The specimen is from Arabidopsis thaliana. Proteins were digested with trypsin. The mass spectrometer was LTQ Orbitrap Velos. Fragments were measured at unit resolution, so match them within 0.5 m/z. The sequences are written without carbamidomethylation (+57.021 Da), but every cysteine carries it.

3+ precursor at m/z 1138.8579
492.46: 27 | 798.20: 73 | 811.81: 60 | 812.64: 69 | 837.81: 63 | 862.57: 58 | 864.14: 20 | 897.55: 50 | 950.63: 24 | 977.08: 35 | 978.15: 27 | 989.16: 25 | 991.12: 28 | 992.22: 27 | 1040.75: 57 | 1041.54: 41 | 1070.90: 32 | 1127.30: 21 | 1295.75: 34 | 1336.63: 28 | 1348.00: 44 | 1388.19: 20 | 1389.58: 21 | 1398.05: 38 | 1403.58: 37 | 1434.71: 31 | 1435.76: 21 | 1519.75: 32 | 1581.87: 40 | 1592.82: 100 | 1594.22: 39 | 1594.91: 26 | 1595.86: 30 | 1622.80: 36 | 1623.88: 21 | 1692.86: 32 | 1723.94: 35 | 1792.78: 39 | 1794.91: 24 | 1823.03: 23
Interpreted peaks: no ion series assigned
Match: no peptide assigned
Measured neutral mass: 3413.552 Da